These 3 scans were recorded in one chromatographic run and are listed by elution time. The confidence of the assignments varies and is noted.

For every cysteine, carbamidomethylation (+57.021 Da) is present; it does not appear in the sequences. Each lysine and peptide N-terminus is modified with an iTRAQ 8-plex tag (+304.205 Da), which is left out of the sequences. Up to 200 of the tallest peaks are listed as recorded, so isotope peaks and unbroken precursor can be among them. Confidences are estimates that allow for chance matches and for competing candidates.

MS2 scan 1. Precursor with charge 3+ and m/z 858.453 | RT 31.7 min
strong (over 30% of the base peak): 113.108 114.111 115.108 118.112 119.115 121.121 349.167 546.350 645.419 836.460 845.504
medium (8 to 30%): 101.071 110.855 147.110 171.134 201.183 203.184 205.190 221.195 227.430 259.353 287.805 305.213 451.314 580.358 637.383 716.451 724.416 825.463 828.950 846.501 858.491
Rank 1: AGLVAEPSTSSQSTQTSGEK
ID confidence: probable, 90%
Observed mass: 2572.337 Da
Peak assignments: imm Q = 101.071, reporter ion = 113.108, reporter ion = 114.111, reporter ion = 115.108, reporter ion = 118.112, reporter ion = 119.115, reporter ion = 121.121, tag ion = 305.213, y1 = 451.314, b3 = 546.350, y2 = 580.358, y3 = 637.383, b4 = 645.419, b5 = 716.451, y4 = 724.416, y5 = 825.463, b6 = 845.504, b6 isotope = 846.501

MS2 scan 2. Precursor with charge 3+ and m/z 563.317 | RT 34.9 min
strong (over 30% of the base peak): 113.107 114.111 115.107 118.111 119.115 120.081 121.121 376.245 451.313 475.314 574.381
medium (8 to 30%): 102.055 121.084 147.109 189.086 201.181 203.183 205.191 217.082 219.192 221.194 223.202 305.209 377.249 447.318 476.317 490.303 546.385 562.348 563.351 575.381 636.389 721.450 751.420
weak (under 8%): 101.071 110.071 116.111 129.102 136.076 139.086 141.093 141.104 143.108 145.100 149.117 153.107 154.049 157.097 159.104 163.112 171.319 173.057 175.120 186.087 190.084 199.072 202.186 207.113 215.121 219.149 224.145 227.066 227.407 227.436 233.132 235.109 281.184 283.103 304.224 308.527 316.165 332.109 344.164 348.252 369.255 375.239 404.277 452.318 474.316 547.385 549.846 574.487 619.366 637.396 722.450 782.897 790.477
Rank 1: AVVFSEDGQK
ID confidence: probable, 90%
Observed mass: 1686.929 Da
Peak assignments: imm Q = 101.071, imm E = 102.055, reporter ion = 113.107, reporter ion = 114.111, reporter ion = 115.107, reporter ion = 116.111, reporter ion = 118.111, reporter ion = 119.115, reporter ion = 121.121, int(GQ) = 186.087, int(SE-CO) = 189.086, int(SE) = 217.082, tag ion = 305.209, a1 = 348.252, b1 = 376.245, b1 isotope = 377.249, a2 = 447.318, y1 = 451.313, y1 isotope = 452.318, b2 = 475.314, b2 isotope = 476.317, a3 = 546.385, a3 isotope = 547.385, b3 = 574.381, b3 isotope = 575.381, y3-NH3 = 619.366, y3 = 636.389, y3 isotope = 637.396, b4 = 721.450, b4 isotope = 722.450, y4 = 751.420, b5-H2O = 790.477

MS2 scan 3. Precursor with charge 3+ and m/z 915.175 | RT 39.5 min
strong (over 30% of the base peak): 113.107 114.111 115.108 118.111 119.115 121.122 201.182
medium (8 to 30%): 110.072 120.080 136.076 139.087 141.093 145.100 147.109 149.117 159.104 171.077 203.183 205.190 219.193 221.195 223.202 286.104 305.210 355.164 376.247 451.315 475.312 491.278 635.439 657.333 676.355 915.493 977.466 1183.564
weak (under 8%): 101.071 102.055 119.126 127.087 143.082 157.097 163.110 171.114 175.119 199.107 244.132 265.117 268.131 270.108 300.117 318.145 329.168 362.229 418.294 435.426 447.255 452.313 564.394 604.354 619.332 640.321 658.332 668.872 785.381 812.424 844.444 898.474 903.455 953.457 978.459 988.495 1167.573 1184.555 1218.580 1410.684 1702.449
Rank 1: no reliable match
Observed mass: 2742.503 Da

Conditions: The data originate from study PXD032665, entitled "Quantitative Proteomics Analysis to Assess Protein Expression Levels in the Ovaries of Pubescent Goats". The sample is from Capra hircus. Recorded for this sample: strain: Anhui white goat; material: ovary; itraq mix: prepubertal and pubertal ovaries. The enzyme used for digestion was trypsin. Instrument of acquisition: Q Exactive HF.